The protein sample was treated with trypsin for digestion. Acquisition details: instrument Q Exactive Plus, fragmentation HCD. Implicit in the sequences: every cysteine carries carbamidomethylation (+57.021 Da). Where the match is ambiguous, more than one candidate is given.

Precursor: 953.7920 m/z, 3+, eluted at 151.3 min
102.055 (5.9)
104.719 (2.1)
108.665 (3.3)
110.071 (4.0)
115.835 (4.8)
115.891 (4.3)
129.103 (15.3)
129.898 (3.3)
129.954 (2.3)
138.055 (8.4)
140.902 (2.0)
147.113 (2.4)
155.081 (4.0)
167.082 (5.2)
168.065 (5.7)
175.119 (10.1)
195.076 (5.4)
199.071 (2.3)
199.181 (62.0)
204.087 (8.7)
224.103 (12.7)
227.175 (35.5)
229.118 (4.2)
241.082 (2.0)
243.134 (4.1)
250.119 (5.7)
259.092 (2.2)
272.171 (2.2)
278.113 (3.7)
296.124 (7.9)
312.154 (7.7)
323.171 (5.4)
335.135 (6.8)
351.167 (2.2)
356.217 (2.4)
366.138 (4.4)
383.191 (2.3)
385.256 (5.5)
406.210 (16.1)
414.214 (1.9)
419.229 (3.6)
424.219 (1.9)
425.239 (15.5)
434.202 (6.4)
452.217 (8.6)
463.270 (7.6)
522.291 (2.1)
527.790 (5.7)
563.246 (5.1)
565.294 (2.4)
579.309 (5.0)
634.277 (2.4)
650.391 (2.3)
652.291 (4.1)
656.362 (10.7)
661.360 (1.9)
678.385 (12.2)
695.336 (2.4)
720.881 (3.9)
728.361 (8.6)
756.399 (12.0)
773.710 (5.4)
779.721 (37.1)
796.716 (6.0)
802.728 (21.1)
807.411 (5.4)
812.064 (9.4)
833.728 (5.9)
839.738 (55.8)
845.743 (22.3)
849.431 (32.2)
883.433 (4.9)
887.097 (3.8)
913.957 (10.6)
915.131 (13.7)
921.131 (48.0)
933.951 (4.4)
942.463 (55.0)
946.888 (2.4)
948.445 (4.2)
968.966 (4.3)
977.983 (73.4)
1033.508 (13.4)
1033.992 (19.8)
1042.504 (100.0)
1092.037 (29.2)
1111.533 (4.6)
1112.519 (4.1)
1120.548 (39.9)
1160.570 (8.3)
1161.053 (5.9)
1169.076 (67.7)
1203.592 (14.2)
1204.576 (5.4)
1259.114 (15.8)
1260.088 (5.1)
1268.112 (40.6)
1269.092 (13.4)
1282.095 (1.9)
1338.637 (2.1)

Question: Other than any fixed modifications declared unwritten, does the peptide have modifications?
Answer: Yes. Modification(s): phosphorylation on S4.

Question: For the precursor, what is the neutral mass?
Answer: The calculation (m/z − 1.00728) × 3 returns 2858.354 Da.

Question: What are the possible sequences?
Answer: LLES[+79.9663]PGVEAGEGEAEKEEAGAQGRPLR
Confidence in the match: secure

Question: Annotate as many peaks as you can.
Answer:
175.119	y1
385.256	y3
463.270	y9++
527.790	y10++
656.362	y12++
720.881	y13++
756.399	y14++
849.431	y16++
913.957	y17++
942.463	y18++
977.983	y19++
1042.504	y20++
1092.037	y21++
1120.548	y22++
1169.076	y23++
227.175	b2
356.217	b3
933.951	y18-NH3++
1033.508	y20-H2O++
1033.992	y20-NH3++
1111.533	y22-H2O++
1160.570	y23-NH3++
1203.592	y24-H3PO4++
1268.112	y25-H3PO4++
425.239	b4-H3PO4
522.291	b5-H3PO4
579.309	b6-H3PO4
678.385	b7-H3PO4
199.181	a2
921.131	precursor-H3PO4+++
155.081	internal PG
229.118	internal VE
241.082	internal EE-H2O
243.134	internal LE
259.092	internal EE
383.191	internal PGVE
102.055	Imm-E

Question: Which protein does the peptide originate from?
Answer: Phostensin (PPP1R18, Q6NYC8), residues 365 to 391.